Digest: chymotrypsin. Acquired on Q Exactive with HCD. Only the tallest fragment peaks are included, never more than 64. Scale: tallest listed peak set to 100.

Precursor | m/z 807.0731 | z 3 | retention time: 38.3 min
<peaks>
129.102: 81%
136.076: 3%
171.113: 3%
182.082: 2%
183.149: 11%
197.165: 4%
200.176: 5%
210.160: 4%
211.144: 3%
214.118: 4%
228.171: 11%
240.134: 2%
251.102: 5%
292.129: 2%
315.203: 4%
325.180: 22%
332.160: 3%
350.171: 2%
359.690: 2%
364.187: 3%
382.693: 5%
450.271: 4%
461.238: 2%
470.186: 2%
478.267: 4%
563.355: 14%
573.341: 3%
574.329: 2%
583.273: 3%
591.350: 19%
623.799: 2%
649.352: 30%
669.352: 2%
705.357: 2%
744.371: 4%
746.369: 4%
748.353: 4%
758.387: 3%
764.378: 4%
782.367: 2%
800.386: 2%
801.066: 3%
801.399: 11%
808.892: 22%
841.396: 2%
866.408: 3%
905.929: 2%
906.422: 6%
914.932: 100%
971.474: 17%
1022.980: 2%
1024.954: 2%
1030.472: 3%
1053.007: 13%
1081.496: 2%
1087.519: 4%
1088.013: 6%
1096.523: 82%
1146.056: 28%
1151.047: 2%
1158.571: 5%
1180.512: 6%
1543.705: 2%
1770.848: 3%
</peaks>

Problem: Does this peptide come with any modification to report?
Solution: Yes, specifically deamidation on N16.

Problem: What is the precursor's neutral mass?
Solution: 2418.197 Da; that is (m/z − 1.00728) times 3.

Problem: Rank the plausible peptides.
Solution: KVSYIPDEQIAQGPEN(deam)GRRGGF [0.99]

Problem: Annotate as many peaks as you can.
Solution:
* 914.932 = y17++
* 1096.523 = y20++
* 649.352 = y6
* 1146.056 = y21++
* 808.892 = y15++
* 325.180 = y6++
* 591.350 = b5
* 971.474 = y18++
* 563.355 = a5
* 1053.007 = y19++
* 801.399 = precursor-NH3+++
* 228.171 = b2
* 906.422 = y17-NH3++
* 1088.013 = y20-NH3++
* 382.693 = y7++
* 251.102 = SY internal
* 200.176 = a2
* 210.160 = b2-H2O
* 478.267 = b4
* 450.271 = a4
* 1087.519 = y20-H2O++
* 764.378 = y7
* 315.203 = b3
* 744.371 = y14++
* 364.187 = SYI internal
* 332.160 = VSY-H2O internal
* 136.076 = immonium Y
* 801.066 = precursor-H2O+++
* 1770.848 = b16
* 211.144 = b2-NH3
* 583.273 = PDEQI internal
* 866.408 = y16++
* 1030.472 = y10-NH3
* 573.341 = b5-H2O
* 470.186 = PDEQ internal
* 623.799 = y12++
* 461.238 = b4-NH3
* 905.929 = b17-NH3++
* 800.386 = y15-NH3++
* 350.171 = VSY internal
* 574.329 = b5-NH3